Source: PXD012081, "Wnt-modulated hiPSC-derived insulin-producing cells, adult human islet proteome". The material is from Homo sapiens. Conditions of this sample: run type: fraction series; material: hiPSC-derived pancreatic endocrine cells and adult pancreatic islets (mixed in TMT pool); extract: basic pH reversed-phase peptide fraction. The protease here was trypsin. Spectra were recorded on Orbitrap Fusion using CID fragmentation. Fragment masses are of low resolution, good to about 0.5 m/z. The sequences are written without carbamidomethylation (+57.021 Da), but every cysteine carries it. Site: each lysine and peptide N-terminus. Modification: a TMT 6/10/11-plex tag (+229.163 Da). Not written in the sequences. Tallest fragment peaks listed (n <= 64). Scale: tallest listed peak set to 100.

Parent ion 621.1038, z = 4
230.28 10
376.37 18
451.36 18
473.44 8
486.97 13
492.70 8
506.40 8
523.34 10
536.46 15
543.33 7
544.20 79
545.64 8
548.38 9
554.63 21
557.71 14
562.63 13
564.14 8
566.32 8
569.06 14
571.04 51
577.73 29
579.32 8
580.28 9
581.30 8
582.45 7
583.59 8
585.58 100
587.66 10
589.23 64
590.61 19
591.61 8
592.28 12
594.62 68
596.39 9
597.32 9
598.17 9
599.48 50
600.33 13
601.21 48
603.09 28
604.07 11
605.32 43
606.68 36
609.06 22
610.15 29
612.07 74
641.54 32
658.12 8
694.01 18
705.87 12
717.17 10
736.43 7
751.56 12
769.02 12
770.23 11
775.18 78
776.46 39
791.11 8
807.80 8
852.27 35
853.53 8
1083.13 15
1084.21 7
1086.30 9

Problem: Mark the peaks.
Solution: 376.37: y1; 451.36: y4^2; 486.97: y5^2; 536.46: y6^2; 544.20: y11^3; 548.38: b8^2; 601.21: y7^2; 641.54: b10^2; 694.01: y9^2; 705.87: b11^2; 791.11: b13^2; 852.27: b6

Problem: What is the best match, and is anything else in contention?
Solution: {"TASFSESRADEVAPAKK": "near certain, 99%"}

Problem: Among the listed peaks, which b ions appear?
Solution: b6, b8, b10, b11 and b13.

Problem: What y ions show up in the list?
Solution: y1, y4, y5, y6, y7, y9 and y11.

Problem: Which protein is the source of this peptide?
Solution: ATP-citrate synthase (ACLY, P53396), residues 453 to 469.